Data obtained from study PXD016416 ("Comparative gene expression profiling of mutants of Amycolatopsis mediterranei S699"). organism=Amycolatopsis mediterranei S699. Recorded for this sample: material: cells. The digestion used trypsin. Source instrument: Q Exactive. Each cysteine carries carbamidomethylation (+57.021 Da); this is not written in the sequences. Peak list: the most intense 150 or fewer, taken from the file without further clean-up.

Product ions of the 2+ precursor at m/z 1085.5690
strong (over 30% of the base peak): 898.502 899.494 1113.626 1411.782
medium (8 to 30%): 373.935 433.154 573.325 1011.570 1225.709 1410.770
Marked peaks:
- 433.15: b4
- 573.33: y5
- 898.50: y8
- 1011.57: y9
- 1225.71: y11
- 1410.77: y13
Peptide: STEDVDLGQLTLPVEGDLIR (90%)
Modified residues: none | Calculated monoisotopic mass: 2169.1165 Da | Precursor mass error: +3.2 ppm | Intensity explained: 49% | Backbone bonds with an ion: 6 of 19 | Protein: Arginine--tRNA ligase (argS, A0A9R0P5A8) | Protein's organism: Amycolatopsis mediterranei | Neutral mass: 2169.123 Da